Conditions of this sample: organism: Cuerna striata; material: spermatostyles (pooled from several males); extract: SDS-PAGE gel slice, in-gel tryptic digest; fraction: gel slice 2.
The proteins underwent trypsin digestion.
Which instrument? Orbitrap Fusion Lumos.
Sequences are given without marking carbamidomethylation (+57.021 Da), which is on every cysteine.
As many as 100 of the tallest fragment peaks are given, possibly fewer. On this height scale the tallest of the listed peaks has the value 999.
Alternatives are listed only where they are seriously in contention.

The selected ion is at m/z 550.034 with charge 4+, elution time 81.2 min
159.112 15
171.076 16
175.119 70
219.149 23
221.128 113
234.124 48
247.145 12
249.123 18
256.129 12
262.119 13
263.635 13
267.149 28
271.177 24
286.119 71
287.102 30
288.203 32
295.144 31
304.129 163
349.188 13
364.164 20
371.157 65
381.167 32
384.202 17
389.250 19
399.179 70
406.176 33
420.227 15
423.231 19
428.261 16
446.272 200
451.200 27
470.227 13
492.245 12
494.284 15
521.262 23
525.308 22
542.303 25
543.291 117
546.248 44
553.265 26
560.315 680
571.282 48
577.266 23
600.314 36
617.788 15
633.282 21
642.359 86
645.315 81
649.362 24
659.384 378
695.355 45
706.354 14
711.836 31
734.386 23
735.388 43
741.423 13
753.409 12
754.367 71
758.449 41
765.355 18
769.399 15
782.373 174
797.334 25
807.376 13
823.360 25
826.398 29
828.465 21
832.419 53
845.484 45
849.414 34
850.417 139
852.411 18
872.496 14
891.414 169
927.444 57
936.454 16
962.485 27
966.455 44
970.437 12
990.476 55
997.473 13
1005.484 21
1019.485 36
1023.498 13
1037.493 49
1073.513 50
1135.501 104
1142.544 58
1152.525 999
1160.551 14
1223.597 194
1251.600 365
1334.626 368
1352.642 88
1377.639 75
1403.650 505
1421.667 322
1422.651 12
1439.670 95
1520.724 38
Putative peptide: NFHFVHPSADVTSVVNGTIR (99%)
Formula: C98H149N29O29 | Share of listed intensity explained: 67% | Order taken from the database: N1-F2, P7-S8
Fragment annotation:
mz,ion
1152.525,b10+
560.315,y5+
659.384,y6+
1334.626,b12-H2O+
1251.600,b11+
1421.667,b13-H2O+
446.272,y4+
1223.597,a11+
782.373,b6+
543.291,y5-NH3+
1135.501,b10-NH3+
1439.670,b13+
1352.642,b12+
642.359,y6-NH3+
645.315,b5+
399.179,b3+
175.119,y1+
371.157,internal PSAD
1037.493,b9+
234.124,a2+
845.484,y8+
966.455,b8+
546.248,b4+
758.449,y7+
1520.724,b14-H2O+
600.314,y17+++
1019.485,b9-H2O+
288.203,y2+
381.167,b3-H2O+
542.303,y5-H2O+
271.177,y2-NH3+
521.262,internal HFVH
219.149,internal FV-CO
828.465,y8-NH3+
389.250,y3+
765.355,b6-NH3+
384.202,internal HFV
428.261,y4-H2O+
617.788,b11-NH3++
470.227,internal PSADV
741.423,y7-NH3+
262.119,b2+
1422.651,b13-NH3+
256.129,internal PSA
247.145,internal FV